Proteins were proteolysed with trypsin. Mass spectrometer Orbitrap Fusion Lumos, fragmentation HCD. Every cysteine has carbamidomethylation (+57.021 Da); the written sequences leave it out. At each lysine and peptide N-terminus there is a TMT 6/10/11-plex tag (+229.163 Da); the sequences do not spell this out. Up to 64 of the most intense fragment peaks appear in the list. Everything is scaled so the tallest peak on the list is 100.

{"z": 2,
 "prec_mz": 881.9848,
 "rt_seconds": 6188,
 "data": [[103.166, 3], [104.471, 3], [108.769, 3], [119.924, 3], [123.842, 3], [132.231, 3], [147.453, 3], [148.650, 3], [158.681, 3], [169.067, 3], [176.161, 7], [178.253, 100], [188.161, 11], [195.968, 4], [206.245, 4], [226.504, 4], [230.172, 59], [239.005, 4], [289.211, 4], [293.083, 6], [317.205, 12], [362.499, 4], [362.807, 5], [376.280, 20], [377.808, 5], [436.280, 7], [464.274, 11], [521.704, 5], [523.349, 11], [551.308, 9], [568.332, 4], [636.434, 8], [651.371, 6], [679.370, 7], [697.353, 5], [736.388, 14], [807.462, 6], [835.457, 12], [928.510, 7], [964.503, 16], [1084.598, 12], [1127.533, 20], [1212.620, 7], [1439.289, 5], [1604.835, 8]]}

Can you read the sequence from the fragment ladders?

The precursor's neutral mass is 1761.955 Da, given m/z 881.9848 and charge 2+.

y series, reading in from the C-terminus, initial value water plus a proton (19.018):
y1 376.280: +357.262 = K(+229.16)
y2 523.349: +147.069 = F
y3 636.434: +113.085 = L/I
y ion 928.510: +292.076 = an open gap
y ion 1084.598: +156.088 = a gap (could be R, or G + V, in either order)
Gap from the last y ion to MH+: 678.36 = an open gap

b series, N-terminal residue first, counted from a proton (1.007):
b1 317.205: +316.198 = S with the terminal +229.16
b2 464.274: +147.069 = F
b3 551.308: +87.034 = S
b4 679.370: +128.062 = Q
b5 736.388: +57.018 = G
b6 835.457: +99.069 = V
b7 964.503: +129.046 = E
b8 1127.533: +163.030 = M(+31.99)
MH+ less water exceeds the last b ion by 617.42, corresponding to an open gap

The peptide comes out as SFSQGVEM[Dioxidation]IFK, calculated mass 1761.938 Da. These steps cannot tell L from I.

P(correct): 0.90
Labelled peaks:
- y(1), 376.280
- y(2), 523.349
- y(3), 636.434
- y(5), 928.510
- y(7), 1084.598
- b(1), 317.205
- b(2), 464.274
- b(3), 551.308
- b(4), 679.370
- b(5), 736.388
- b(6), 835.457
- b(7), 964.503
- b(8), 1127.533
- a(1), 289.211
- a(2), 436.280
- a(4), 651.371
- a(6), 807.462
- tag ion, 230.172